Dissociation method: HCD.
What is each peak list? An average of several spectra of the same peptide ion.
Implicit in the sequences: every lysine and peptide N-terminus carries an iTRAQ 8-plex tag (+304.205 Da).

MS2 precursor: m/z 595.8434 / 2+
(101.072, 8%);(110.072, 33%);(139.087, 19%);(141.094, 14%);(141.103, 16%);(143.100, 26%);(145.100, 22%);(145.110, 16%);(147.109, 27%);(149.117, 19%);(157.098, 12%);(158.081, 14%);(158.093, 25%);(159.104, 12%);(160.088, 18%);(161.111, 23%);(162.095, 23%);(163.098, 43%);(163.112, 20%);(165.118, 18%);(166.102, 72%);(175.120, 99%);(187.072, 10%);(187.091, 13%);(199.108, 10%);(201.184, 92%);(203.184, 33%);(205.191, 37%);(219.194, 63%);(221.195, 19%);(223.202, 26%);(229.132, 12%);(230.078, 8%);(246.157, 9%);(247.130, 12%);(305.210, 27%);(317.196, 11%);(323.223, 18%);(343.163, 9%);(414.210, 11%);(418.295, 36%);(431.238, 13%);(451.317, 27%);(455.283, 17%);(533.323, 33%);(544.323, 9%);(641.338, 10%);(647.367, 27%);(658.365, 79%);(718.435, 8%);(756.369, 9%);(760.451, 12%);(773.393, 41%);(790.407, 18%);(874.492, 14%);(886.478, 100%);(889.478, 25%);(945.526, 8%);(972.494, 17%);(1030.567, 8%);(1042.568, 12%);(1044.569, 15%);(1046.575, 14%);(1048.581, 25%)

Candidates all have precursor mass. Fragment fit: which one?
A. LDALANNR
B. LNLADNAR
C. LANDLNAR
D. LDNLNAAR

Choice D, LDNLNAAR.

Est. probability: 99%
Interpreted peaks: 175.120 [y1]; 658.365 [y6]; 773.393 [y7]; 418.295 [b1]; 533.323 [b2]; 305.210 [cleaved tag]; 647.367 [b3]; 158.093 [y1-NH3]; 874.492 [b5]; 431.238 [y4]; 229.132 [y2-NH3]; 760.451 [b4]; 317.196 [y3]; 414.210 [y4-NH3]; 641.338 [y6-NH3]; 544.323 [y5]; 756.369 [y7-NH3]; 343.163 [int. DNL]; 246.157 [y2]; 945.526 [b6]